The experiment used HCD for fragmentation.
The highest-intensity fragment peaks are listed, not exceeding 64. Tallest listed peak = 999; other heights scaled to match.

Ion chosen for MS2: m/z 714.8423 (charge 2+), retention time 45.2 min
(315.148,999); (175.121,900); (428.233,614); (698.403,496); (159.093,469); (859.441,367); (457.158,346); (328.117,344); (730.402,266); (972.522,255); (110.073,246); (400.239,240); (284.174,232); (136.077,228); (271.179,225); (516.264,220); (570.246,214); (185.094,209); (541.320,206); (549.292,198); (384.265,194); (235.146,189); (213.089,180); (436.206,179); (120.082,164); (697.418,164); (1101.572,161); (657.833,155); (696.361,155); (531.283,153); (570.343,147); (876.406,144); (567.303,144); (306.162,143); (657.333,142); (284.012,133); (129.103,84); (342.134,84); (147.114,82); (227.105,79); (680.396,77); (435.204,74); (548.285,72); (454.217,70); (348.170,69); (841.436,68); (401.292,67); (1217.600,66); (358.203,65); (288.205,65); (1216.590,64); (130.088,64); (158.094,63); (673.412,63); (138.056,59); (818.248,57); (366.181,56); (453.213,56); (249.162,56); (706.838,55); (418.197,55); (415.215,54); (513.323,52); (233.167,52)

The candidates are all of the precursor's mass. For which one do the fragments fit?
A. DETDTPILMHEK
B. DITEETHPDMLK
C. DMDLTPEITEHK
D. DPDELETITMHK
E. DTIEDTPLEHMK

D

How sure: 0.99
Fragment ions:
y1	147.11
y2	284.17
y3	415.22
y4	516.26
y6	730.40
y7	859.44
y8	972.52
y9	1101.57
y10	1216.59
y11^2	657.33
b2	213.09
b3	328.12
b4	457.16
b5	570.25
y1-H2O	129.10
y1-NH3	130.09
y7-H2O	841.44
a2	185.09
internal-PDE	342.13
immonium H	110.07
y11^2 13C	657.83
y10 13C	1217.60